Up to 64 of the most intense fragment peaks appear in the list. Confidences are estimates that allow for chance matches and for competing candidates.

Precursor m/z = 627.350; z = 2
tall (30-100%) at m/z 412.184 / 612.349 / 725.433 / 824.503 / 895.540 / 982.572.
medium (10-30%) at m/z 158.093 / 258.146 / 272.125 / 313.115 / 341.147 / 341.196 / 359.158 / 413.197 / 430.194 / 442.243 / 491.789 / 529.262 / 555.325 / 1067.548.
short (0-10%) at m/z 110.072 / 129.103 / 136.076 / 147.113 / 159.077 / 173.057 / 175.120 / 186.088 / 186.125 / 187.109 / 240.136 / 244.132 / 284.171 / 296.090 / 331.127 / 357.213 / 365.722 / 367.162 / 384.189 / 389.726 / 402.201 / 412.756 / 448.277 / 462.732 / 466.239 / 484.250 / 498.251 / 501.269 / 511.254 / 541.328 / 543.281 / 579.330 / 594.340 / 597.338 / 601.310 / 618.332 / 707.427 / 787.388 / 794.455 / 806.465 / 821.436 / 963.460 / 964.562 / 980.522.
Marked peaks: 147.113 (y1), 284.171 (y2), 341.196 (y3), 442.243 (y4), 555.325 (y5), 612.349 (y6), 725.433 (y7), 824.503 (y8), 412.756 (y8^2), 895.540 (y9), 448.277 (y9^2), 982.572 (y10), 491.789 (y10^2), 541.328 (y11^2), 173.057 (b2), 272.125 (b3), 359.158 (b4), 430.194 (b5), 529.262 (b6), 129.103 (y1-18), 594.340 (y6-18), 707.427 (y7-18), 964.562 (y10-18), 341.147 (b4-18), 412.184 (b5-18), 511.254 (b6-18), 244.132 (a3), 402.201 (a5), 501.269 (a6), 159.077 (int(SA)), 187.109 (int(VS)), 240.136 (int(VSA-18)), 258.146 (int(VSA)), 357.213 (int(VSAV)), 110.072 (Imm-H)
Candidate: GDVSAVIGITGHK 99%
Theoretical neutral mass: 1252.6776 Da | Intensity explained: 78% | Bonds covered: 11 of 12 | Protein's organism: Nitratidesulfovibrio vulgaris | Neutral mass: 1252.685 Da | Order not shown by the fragments: G1-D2

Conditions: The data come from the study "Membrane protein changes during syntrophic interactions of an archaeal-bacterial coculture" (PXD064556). Species listed for the study: Nitratidesulfovibrio vulgaris str. Hildenborough and Methanococcus maripaludis S2. The sample: material: whole cells; medium: CCMA medium, anaerobic, 37 °C; time: stationary phase. Proteins were digested with trypsin. Which instrument and fragmentation? Orbitrap Exploris 480 and HCD.